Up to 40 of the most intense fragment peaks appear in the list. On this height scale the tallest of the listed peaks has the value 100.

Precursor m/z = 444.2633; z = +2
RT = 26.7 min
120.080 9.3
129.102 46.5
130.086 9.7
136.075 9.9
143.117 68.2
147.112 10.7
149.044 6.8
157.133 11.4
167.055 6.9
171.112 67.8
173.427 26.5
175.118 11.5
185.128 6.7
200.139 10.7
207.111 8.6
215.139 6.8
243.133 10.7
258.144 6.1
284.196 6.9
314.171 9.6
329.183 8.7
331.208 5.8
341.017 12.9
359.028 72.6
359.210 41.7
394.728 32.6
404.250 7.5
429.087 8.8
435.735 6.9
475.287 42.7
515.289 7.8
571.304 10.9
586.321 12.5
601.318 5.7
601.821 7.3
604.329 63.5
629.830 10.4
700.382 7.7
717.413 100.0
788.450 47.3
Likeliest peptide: VALEAKEK
Estimated confidence: 0.99
Not ruled out: n/a
Modified residues: none
Elemental formula: C39H70N10O13
Cleavages seen: 6 of 7
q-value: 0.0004
Assignments: y1+ = 147.112, y3+ = 404.250, y4+ = 475.287, y5+ = 604.329, y6+ = 717.413, y6++ = 359.210, y7+ = 788.450, y7++ = 394.728, b2+ = 171.112, b3+ = 284.196, y1-H2O+ = 129.102, y1-NH3+ = 130.086, y2-H2O+ = 258.144, y5-H2O+ = 586.321, y6-NH3+ = 700.382, a2+ = 143.117, internal AL-CO = 157.133, internal AL = 185.128, internal AK = 200.139, internal LE-CO = 215.139, internal LE = 243.133, internal ALE = 314.171, internal EAK = 329.183

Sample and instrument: Sample conditions: material: cell lysate; treatment: vehicle (DMSO); time: 4 h. Digestion was done with trypsin. Acquisition was done on Orbitrap Fusion.